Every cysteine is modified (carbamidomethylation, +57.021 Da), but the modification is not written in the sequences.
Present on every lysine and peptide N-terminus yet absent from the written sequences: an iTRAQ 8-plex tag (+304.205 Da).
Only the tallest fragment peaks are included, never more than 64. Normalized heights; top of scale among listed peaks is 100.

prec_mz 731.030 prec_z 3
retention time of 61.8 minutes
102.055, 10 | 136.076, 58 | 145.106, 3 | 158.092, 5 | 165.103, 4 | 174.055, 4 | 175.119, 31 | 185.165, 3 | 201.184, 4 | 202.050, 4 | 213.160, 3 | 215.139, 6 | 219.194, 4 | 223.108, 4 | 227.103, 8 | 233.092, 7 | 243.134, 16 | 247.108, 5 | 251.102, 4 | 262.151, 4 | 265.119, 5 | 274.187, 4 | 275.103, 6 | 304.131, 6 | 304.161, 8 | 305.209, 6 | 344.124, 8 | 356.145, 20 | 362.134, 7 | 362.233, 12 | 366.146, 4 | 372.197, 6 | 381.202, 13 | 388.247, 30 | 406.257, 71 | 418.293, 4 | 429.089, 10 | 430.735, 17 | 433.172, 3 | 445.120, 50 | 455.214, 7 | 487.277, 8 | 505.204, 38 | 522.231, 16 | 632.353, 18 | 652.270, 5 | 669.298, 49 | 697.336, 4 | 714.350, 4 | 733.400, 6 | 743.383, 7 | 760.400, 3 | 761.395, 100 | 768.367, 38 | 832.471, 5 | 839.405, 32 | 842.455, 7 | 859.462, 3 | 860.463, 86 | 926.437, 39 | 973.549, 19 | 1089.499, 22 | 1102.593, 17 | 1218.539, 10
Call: TPEEVIEYSAVFW[+31.9898]ER, 0.90
Share of listed intensity explained: 77%
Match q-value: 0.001
Protein: SWI/SNF related, matrix associated, actin dependent regulator of chromatin, subfamily a, member 5 (Smarca5, A0A8I5ZQQ5)
Location: 875-889
Fragment assignments:
mz,ion
102.055,imm E
136.076,imm Y
158.092,y1-NH3+
175.119,y1+
185.165,internal VI-CO
213.160,internal VI
215.139,internal IE-CO
223.108,internal YS-CO
227.103,internal PE
233.092,internal YS-H2O
243.134,internal IE
251.102,internal YS
304.161,y2+
305.209,cleaved tag
356.145,internal PEE
366.146,internal FW[+31.9898]
406.257,b1+
455.214,internal PEEV
505.204,y3-NH3+
522.231,y3+
632.353,b3+
652.270,y4-NH3+
669.298,y4+
697.336,internal PEEVIE
733.400,a4+
743.383,b4-H2O+
761.395,b4+
768.367,y5+
832.471,a5+
839.405,y6+
842.455,b5-H2O+
860.463,b5+
926.437,y7+
973.549,b6+
1089.499,y8+
1102.593,b7+
1218.539,y9+

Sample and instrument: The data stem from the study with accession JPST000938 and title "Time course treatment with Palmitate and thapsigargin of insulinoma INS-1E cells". The origin of the sample is Rattus rattus. The sample: material: INS-1E insulinoma cells; strain: INS-1E. For digestion, trypsin was used. The mass spectrometer used was LTQ Orbitrap Velos, with HCD as the fragmentation method.